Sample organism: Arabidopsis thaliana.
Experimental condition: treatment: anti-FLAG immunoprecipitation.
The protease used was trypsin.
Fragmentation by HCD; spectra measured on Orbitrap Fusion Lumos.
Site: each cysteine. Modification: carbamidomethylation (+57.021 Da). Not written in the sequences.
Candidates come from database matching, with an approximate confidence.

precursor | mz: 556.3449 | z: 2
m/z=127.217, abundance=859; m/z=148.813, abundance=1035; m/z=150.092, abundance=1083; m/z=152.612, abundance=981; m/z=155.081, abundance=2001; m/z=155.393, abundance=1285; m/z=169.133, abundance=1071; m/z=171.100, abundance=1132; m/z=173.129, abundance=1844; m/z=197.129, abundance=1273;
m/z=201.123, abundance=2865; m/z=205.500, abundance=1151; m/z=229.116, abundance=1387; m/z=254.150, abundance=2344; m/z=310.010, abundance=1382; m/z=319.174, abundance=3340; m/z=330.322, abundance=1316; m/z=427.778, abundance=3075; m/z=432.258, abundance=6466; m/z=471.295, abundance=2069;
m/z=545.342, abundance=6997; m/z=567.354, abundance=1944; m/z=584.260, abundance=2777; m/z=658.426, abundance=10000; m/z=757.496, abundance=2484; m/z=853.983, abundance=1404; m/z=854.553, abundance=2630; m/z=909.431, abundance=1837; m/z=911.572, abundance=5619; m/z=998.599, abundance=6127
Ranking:
  LSGPVLILGSR (almost certain, 99%)
Formula: C50H90N14O14; Calculated monoisotopic mass: 1110.6761 Da; Intensity explained: 75%; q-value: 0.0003; Precursor neutral mass: 1110.675 Da; Residues whose order the peaks leave open: G9-R11
Ions assigned:
658.43,y6+
545.34,y5+
432.26,y4+
998.60,y10+
911.57,y9+
319.17,y3+
427.78,y8++
201.12,b2+
854.55,y8+
757.50,y7+
254.15,GPV internal
155.08,GP internal
567.35,b6+
173.13,a2+
197.13,PV internal
169.13,PV-CO internal